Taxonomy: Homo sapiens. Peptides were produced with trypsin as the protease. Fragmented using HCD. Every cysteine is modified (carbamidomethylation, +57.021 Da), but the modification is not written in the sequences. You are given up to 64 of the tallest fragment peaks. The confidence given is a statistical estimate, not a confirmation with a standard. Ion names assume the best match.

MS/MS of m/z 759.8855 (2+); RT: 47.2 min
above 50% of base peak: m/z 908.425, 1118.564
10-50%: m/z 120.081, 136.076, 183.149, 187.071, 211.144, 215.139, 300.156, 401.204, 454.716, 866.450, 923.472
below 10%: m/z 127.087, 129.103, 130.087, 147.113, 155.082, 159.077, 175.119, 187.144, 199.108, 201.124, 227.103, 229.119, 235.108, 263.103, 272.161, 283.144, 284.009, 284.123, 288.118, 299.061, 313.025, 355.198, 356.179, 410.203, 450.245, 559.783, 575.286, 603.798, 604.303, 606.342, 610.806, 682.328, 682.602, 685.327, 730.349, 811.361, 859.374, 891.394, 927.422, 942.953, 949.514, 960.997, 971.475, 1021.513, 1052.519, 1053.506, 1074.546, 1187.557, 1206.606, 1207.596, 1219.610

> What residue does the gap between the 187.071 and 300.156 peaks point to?
Gap of 113.085 observed, consistent with residue mass 113.084 for leucine or isoleucine (L/I).

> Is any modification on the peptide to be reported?
The answer is no.

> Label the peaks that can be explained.
1118.564 → y9
908.425 → y7
187.071 → b2
401.204 → b4
183.149 → internal-PL-CO
300.156 → b3
454.716 → y7++
136.076 → imm Y
215.139 → internal-LT
211.144 → internal-PL
187.144 → internal-LT-CO
682.328 → y5
1021.513 → y8
1219.610 → y10
199.108 → internal-TP
159.077 → a2
272.161 → a3
227.103 → internal-PE
559.783 → y9++
891.394 → y7-NH3
288.118 → internal-ETG
175.119 → y1

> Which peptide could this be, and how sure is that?
GELTPLPETGYWR, confident, 99%

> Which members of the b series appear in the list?
b2, b3 and b4.

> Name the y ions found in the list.
y1, y5, y7, y8, y9 and y10.

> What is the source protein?
E3 ubiquitin-protein ligase TRIM39 (TRIM39, Q9HCM9), residues 418 to 430.